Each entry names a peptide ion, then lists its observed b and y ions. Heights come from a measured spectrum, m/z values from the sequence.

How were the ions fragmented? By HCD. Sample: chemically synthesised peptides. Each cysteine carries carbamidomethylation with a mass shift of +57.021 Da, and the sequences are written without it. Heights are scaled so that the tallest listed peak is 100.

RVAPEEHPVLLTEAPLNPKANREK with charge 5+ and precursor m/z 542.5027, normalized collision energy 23
147.113 3 y1
277.158 19 b5++
327.214 1 b3
389.560 24 y10+++
410.209 3 b7++
413.239 7 y11+++
421.746 2 y7++
448.254 4 b12+++
456.253 1 y12+++
458.735 1 b8++
478.767 4 y8++
489.935 9 y13+++
491.268 1 b13+++
508.270 16 b9++
514.947 1 b14+++
535.309 14 y9++
546.299 1 y4
553.309 2 b5
564.812 61 b10++
583.836 100 y10++
617.337 4 y5
619.354 45 y11++
621.354 47 b11++
623.007 1 b17+++
655.358 2 b18+++
671.878 10 b12++
676.385 16 y18+++
683.875 33 y12++
719.399 1 y19+++
734.399 18 y13++
736.399 23 b13++
771.917 5 b14++
819.411 2 b7
842.484 2 y7
956.527 1 y8

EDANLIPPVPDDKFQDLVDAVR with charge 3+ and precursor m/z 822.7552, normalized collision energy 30
175.119 4 y1
345.224 5 y3
430.157 2 b4
460.251 2 y4
543.241 10 b5
559.320 2 y5
595.830 1 y10++
653.344 2 y11++
656.325 9 b6
672.404 6 y6
759.383 19 y13++
787.431 3 y7
857.444 7 y15++
905.970 100 y16++
915.489 3 y8
962.512 4 y17++
1062.558 4 y9
1190.653 3 y10
1305.680 3 y11
1517.759 6 y13

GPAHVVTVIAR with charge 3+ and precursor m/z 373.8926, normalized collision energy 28
155.081 7 b2
175.119 28 y1
180.124 8 y3++
226.119 6 b3
229.658 4 y4++
246.156 33 y2
280.182 3 y5++
281.161 4 b6++
331.685 6 b7++
359.240 100 y3
363.178 11 b4
458.309 40 y4
462.246 24 b5
483.298 15 y9++
559.356 51 y5
561.314 18 b6
658.425 8 y6
757.493 7 y7
761.430 5 b8

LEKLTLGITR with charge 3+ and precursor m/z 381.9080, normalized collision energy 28
175.119 7 y1
195.129 3 y3++
223.640 1 y4++
243.134 6 b2
276.167 29 y2
293.184 2 b5++
371.229 9 b3
389.251 13 y3
446.272 100 y4
451.295 11 y8++
484.313 4 b4
515.816 10 y9++
559.356 16 y5
585.361 14 b5
660.404 15 y6
755.466 4 b7
773.488 14 y7

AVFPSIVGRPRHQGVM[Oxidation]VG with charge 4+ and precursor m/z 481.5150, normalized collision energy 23
171.113 37 b2
175.108 16 y2
318.181 8 b3
322.143 2 y3
482.609 4 b13+++
501.616 4 b14+++
503.609 2 y14+++
534.639 3 b15+++
535.960 84 y15+++
583.651 10 b16+++
584.982 100 y16+++
605.317 3 y11++
654.851 8 y12++
711.393 5 y13++
723.410 2 b13++
751.921 1 b14++
754.909 25 y14++
803.436 8 y15++

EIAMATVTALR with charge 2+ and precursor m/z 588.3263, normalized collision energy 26
175.119 17 y1
243.134 26 b2
288.203 8 y2
314.171 28 b3
359.240 4 y3
431.744 4 y8++
445.212 7 b4
460.288 25 y4
559.356 23 y5
660.404 67 y6
731.441 95 y7
862.482 48 y8
933.519 100 y9

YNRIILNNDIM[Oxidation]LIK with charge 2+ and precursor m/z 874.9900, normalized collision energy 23
147.113 28 y1
260.197 27 y2
633.400 42 y5
688.853 100 b11++
745.395 70 b12++
801.937 45 b13++
1116.580 75 b9
1229.664 17 b10
1376.699 24 b11
1602.867 41 b13

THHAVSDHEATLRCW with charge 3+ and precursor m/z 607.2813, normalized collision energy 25
205.097 2 y1
239.114 76 b2
365.128 2 y2
368.184 1 y5++
374.672 1 b7++
376.173 14 b3
443.202 15 b8++
447.210 3 b4
468.224 1 y7++
507.723 27 b9++
521.229 4 y3
536.753 12 y8++
543.242 10 b10++
546.278 3 b5
593.765 3 b11++
594.267 4 y9++
633.310 1 b6
634.313 5 y4
637.783 5 y10++
650.307 1 b12++
687.317 8 y11++
722.836 29 y12++
728.358 1 b13++
735.361 12 y5
748.337 8 b7
791.365 100 y13++
806.398 23 y6
859.894 1 y14++
885.396 1 b8
935.440 12 y7
1072.499 2 y8
1187.526 1 y9
1274.558 2 y10
1373.627 2 y11
1444.664 1 y12

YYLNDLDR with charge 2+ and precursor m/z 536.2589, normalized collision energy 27
175.119 5 y1
290.146 2 y2
327.134 34 b2
373.196 2 y6++
403.230 7 y3
440.218 3 b3
454.727 3 y7++
518.257 8 y4
554.261 1 b4
632.300 40 y5
669.288 1 b5
745.384 100 y6
908.447 18 y7

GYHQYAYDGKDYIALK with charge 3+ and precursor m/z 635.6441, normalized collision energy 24
147.113 33 y1
221.092 4 b2
260.197 15 y2
331.234 11 y3
358.151 38 b3
360.659 2 b6++
425.755 4 y7++
442.190 3 b7++
444.318 4 y4
454.266 100 y8++
486.210 19 b4
499.704 3 b8++
511.779 12 y9++
528.214 1 b9++
592.262 3 b10++
593.311 12 y10++
607.381 13 y5
628.830 13 y11++
649.273 14 b5
649.775 13 b11++
710.361 31 y12++
720.310 23 b6
722.408 36 y6
731.307 11 b12++
774.391 42 y13++
787.849 9 b13++
823.368 27 b14++
842.920 31 y14++
850.503 3 y7
879.910 15 b15++
883.373 12 b7
907.525 11 y8
998.400 34 b8
1022.552 10 y9
1055.422 6 b9
1185.615 3 y10
1256.652 2 y11
1298.544 1 b11
1419.715 1 y12

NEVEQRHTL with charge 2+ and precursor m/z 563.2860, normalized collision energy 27
132.102 1 y1
233.150 27 y2
244.093 88 b2
327.688 3 y5++
343.161 35 b3
370.208 6 y3
392.209 4 y6++
441.743 54 y7++
447.215 39 b7++
472.204 10 b4
497.739 86 b8++
506.265 20 y8++
526.310 14 y4
654.368 42 y5
756.363 16 b6
783.411 100 y6
882.479 93 y7
893.422 28 b7
1011.522 3 y8